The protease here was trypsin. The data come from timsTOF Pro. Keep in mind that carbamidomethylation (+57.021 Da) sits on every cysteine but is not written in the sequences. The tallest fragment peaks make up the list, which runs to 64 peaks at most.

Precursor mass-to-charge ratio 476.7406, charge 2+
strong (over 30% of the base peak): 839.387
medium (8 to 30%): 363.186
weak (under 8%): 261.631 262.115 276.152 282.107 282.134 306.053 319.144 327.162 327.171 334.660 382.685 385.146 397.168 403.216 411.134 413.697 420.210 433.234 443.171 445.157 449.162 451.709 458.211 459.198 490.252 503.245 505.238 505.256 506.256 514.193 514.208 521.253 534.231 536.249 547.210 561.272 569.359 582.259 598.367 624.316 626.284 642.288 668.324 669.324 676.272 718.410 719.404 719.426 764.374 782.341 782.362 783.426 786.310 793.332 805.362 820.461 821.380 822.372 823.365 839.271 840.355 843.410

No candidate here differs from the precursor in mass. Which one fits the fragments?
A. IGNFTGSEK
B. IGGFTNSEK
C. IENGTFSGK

IGNFTGSEK, listed as A. Totals of matched b and y ions: 8 for A, 4 for B and 1 for C.

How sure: 0.99
Interpreted peaks: 839.387 (y(8)) | 363.186 (y(3)) | 822.372 (y(8)-NH3) | 521.253 (y(5)) | 420.210 (y(4)) | 782.362 (y(7)) | 334.660 (y(6)²⁺) | 382.685 (y(7)-H2O²⁺) | 503.245 (y(5)-H2O) | 262.115 (int. NF) | 668.324 (y(6)) | 821.380 (y(8)-H2O) | 276.152 (y(2))